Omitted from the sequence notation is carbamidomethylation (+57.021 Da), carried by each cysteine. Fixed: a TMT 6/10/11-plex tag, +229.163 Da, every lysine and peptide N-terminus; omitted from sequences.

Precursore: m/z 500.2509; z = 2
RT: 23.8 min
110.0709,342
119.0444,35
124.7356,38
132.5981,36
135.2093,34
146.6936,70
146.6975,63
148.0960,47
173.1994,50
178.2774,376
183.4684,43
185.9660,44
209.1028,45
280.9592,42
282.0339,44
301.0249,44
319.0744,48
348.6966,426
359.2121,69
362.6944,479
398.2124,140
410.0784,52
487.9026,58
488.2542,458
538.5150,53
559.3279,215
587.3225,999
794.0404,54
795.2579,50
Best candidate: EEVHAAD
ID confidence: leaning, 80%
Fragment annotation:
m/z 359.21: b1 +E
m/z 488.25: b2 +E
m/z 587.32: b3 +V
m/z 362.69: b4 2+ +H
m/z 398.21: b5 2+ +A
m/z 559.33: a3
m/z 209.10: internal HA
m/z 110.07: Imm-H

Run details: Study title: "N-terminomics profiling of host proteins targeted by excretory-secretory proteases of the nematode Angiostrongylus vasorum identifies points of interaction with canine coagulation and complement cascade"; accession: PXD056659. Organisms in this study: Canis lupus familiaris and Angiostrongylus vasorum. Experimental condition: material: serum; health: healthy; tmt channels: Angiostrongylus vasorum ESP-treated and PBS control, 5 dogs each; extract: post-polymer N-terminal peptides (TAILS). Protein digestion was performed with trypsin. The peptide ions were fragmented by HCD; the mass spectrometer was Orbitrap Fusion Lumos.